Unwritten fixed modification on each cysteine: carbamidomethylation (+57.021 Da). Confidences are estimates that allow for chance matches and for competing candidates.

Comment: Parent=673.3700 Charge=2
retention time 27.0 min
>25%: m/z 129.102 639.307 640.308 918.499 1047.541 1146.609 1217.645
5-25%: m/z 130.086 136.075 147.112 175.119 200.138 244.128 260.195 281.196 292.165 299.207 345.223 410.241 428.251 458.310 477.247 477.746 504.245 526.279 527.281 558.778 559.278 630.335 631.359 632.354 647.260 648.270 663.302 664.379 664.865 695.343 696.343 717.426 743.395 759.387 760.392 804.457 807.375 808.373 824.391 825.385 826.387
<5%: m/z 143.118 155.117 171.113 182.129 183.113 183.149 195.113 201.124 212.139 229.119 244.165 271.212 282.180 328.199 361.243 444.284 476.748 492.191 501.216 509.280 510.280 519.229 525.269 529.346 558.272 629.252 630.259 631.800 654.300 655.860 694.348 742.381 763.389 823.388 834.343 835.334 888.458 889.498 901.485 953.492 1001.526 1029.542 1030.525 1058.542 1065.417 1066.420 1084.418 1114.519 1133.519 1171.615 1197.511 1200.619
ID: KAVENSSTAIGIR (probable)
Modifications: none
Elemental formula: C56H100N18O20
Monoisotopic mass: 1344.7361 Da
Error: -7.9 ppm
Matched intensity: 33%
Backbone bonds with an ion: 11 of 12
From protein: Proteasome subunit alpha type-3 (PSMA3, P25788)
Location: 29-41
Fragment annotation:
175.119	y1+
182.129	b2-H2O+
183.113	b2-NH3+
200.138	b2+
271.212	a3+
281.196	b3-H2O+
282.180	b3-NH3+
299.207	b3+
328.199	y3-NH3+
345.223	y3+
410.241	b4-H2O+
428.251	b4+
458.310	y4+
525.269	b5-NH3+
529.346	y5+
664.865	p-NH3++
717.426	y7+
804.457	y8+
918.499	y9+
1001.526	b10+
1029.542	y10-H2O+
1030.525	y10-NH3+
1047.541	y10+
1058.542	b11+
1146.609	y11+
1200.619	y12-NH3+
1217.645	y12+

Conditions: Taxon: Homo sapiens. Peptides were fragmented with HCD.